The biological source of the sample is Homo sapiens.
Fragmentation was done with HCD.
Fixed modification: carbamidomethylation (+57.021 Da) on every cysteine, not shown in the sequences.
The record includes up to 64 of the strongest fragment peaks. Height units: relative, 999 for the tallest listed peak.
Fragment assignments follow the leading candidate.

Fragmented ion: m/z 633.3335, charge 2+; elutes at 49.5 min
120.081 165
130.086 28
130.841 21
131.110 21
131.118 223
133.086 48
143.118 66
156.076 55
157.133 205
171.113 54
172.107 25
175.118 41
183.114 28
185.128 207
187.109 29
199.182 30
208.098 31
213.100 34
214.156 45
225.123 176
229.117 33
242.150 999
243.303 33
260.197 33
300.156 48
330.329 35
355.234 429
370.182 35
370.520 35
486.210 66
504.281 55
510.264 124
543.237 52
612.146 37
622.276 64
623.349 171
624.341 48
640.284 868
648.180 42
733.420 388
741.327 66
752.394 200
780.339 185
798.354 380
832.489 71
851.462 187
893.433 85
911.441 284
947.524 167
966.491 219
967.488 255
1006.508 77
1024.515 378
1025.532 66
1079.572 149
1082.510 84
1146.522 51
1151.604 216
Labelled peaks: y1 +H = 156.076 | y2 +G = 213.100 | y4 +SW = 486.210 | y5 +G = 543.237 | y6 +P = 640.284 | y7 +T = 741.327 | y8 +G = 798.354 | y9 +L = 911.441 | y10 +L = 1024.515 | b2 +LQ = 242.150 | b3 +L = 355.234 | y6-H2O = 622.276 | y8-H2O = 780.339 | y9-H2O = 893.433 | y10-H2O = 1006.508 | b2-NH3 = 225.123 | a2 = 214.156 | prec-H2O 2+ = 624.341 | internal-LG-CO = 143.118 | internal-LG = 171.113
Match: LQLLGTPGSWGH [99%]
PTMs: none | Precursor error: -3.1 ppm | Intensity explained: 53% | Protein: Putative aspartate aminotransferase, cytoplasmic 2 (GOT1L1, Q8NHS2) | Location: 332-343 | Taxon: Homo sapiens | Measured neutral mass: 1264.652 Da